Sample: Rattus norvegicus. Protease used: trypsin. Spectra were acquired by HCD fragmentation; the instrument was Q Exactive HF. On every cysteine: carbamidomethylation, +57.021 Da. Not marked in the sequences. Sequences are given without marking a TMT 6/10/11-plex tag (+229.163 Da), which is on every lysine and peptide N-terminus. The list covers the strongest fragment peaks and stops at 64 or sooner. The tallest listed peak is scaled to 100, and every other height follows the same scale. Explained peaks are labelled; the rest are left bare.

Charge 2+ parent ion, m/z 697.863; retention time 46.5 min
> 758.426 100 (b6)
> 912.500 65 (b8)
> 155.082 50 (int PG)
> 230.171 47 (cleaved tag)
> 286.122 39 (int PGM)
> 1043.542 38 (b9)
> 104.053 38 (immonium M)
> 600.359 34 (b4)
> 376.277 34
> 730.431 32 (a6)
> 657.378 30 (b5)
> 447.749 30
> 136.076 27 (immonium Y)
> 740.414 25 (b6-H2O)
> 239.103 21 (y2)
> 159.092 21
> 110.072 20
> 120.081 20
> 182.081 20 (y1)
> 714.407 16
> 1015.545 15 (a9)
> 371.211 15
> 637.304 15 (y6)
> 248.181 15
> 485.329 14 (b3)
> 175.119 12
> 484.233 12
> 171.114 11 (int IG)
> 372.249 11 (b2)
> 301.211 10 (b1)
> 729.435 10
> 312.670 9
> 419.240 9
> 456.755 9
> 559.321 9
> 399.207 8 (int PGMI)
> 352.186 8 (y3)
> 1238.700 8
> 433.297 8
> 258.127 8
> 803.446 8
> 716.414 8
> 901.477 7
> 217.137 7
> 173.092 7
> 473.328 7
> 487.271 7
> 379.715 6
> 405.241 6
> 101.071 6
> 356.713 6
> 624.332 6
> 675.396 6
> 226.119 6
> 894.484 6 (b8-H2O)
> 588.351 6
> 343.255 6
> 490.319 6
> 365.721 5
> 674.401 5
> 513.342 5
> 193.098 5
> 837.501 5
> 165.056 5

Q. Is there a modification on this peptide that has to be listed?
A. None to report.

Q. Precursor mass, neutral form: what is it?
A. 1393.711 Da, from (m/z − 1.00728) × 2.

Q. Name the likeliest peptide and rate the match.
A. AALDGTPGMIGY - 99%

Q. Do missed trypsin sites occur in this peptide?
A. It has none.

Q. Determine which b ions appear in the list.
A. b1, b2, b3, b4, b5, b6, b8 and b9.